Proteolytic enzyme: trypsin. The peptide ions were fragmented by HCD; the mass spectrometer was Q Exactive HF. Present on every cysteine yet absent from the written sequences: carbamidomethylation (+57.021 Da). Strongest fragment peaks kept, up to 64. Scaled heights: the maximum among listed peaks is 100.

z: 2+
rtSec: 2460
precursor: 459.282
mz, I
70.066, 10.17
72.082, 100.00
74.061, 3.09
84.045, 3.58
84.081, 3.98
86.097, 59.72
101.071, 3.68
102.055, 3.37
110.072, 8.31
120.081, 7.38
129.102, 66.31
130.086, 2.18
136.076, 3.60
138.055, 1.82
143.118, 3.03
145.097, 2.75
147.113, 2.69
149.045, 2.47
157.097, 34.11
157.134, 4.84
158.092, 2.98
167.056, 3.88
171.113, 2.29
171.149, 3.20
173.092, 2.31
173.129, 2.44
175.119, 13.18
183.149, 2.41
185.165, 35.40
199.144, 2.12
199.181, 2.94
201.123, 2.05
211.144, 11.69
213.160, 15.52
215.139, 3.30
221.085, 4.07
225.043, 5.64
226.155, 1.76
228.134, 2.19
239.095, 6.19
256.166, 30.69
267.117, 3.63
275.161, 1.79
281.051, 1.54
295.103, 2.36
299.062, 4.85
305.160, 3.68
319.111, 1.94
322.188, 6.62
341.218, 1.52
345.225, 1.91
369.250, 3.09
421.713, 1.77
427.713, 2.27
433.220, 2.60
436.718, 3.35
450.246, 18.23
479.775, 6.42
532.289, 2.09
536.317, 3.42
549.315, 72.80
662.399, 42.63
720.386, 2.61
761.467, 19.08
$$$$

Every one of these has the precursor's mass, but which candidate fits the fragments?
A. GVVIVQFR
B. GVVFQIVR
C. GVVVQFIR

A - GVVIVQFR. Matching b and y ions: 10 for A, 5 for B and 5 for C.

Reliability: 99%
Peaks accounted for: 72.082 [V immonium], 84.045 [Q-NH3 immonium], 86.097 [L/I immonium], 101.071 [Q immonium], 120.081 [F immonium], 129.102 [a2], 157.097 [b2], 158.092 [y1-NH3], 171.149 [internal VV-CO], 175.119 [y1], 185.165 [internal VI-CO], 199.144 [internal VV], 213.160 [internal VI], 228.134 [internal VQ], 256.166 [b3], 275.161 [y4++], 305.160 [y2-NH3], 322.188 [y2], 341.218 [internal IVQ], 369.250 [b4], 433.220 [y3-NH3], 450.246 [y3], 532.289 [y4-NH3], 549.315 [y4], 662.399 [y5], 761.467 [y6]